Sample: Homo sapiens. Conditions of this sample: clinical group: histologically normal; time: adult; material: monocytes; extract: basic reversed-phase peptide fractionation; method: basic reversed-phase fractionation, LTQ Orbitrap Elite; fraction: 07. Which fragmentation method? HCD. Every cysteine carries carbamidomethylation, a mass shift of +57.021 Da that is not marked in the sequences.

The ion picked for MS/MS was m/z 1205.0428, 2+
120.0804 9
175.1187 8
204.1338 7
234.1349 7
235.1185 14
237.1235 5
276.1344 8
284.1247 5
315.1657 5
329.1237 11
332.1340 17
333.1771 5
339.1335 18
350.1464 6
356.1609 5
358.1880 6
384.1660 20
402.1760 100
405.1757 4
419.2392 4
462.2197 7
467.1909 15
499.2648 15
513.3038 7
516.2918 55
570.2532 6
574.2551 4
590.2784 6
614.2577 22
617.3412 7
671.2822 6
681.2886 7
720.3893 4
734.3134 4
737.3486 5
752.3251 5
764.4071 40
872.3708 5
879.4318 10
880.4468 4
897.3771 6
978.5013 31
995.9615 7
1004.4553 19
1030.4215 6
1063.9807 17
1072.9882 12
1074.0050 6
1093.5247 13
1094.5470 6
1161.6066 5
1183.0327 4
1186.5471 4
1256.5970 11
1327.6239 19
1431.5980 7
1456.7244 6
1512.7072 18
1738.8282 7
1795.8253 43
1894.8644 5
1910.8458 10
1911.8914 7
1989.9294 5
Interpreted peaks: y1 at 175.1187 | y3 at 419.2392 | y4 at 516.2918 | y5 at 617.3412 | y6 at 764.4071 | y7 at 879.4318 | y8 at 978.5013 | y9 at 1093.5247 | y10 at 1256.5970 | y11 at 1327.6239 | y13 at 1512.7072 | y15 at 1738.8282 | y16 at 1795.8253 | y17 at 1910.8458 | y18++ at 1004.4553 | y19++ at 1072.9882 | b3 at 402.1760 | b5 at 614.2577 | b6 at 671.2822 | b8 at 897.3771 | b13 at 1431.5980 | y4-NH3 at 499.2648 | y18-H2O at 1989.9294 | y18-NH3++ at 995.9615 | y19-H2O++ at 1063.9807 | b3-H2O at 384.1660 | a2 at 237.1235 | internal-HP at 235.1185 | internal-GPE at 284.1247 | internal-HPD at 350.1464 | imm(F) at 120.0804
Peptide matches:
* TYHPDGPEGQAYDVDFTPPFR | very strong
Modified residues: none
Chemical formula: C110H149N27O35
Matched intensity: 71%
Backbone bonds with an ion: 16 of 20
Protein: Lysine--tRNA ligase (KARS1, Q15046)
Taxon: Homo sapiens
Observed mass: 2408.071 Da
Order not fixed by the main ion series: T1-Y2, P7-E8, G9-Q10, P19-F20